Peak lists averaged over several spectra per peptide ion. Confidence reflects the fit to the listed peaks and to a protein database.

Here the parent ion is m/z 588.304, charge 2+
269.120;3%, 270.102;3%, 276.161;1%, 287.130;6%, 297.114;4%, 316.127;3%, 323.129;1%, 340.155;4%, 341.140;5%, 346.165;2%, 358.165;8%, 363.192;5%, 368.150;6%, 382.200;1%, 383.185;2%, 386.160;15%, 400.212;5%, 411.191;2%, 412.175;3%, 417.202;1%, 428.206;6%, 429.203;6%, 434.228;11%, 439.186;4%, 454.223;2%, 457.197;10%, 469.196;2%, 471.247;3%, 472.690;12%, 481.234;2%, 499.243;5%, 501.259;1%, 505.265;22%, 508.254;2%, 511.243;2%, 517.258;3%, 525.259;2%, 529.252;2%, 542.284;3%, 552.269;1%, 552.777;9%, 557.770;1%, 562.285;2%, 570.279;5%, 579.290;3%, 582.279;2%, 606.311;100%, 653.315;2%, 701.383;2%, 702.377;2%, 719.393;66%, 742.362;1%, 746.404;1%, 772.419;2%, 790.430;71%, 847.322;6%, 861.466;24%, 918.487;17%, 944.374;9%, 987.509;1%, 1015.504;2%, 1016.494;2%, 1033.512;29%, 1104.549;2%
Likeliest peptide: AAN[Deamidated]GAAITAASTR (firm, 99%)
Modified residues: deamidation on N3 | Formula: C47H82N16O19 | Theoretical neutral mass: 1174.5942 Da | Share of listed intensity explained: 81% | Bonds covered: 11 of 12 | Order not fixed by the main ion series: T12-R13
Identified fragments: y2 (276.16) | b4-H2O (297.11) | y3-NH3 (346.17) | a5 (358.17) | y3 (363.19) | b5-H2O (368.15) | b5 (386.16) | y4-NH3 (417.20) | a6 (429.20) | y4 (434.23) | b6-H2O (439.19) | b6 (457.20) | y5 (505.27) | y11-H2O++ (508.25) | y11++ (517.26) | a7 (542.28) | b7-H2O (552.27) | y12++ (552.78) | b7 (570.28) | prec-H2O++ (579.29) | y6 (606.31) | b8-H2O (653.32) | y7-H2O (701.38) | y7 (719.39) | b9 (742.36) | y8-H2O (772.42) | y8 (790.43) | y9 (861.47) | y10 (918.49) | y11-H2O (1015.50) | y11-NH3 (1016.49) | y11 (1033.51) | y12 (1104.55)

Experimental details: The specimen is from Zea mays. Precursor fragmentation: CID.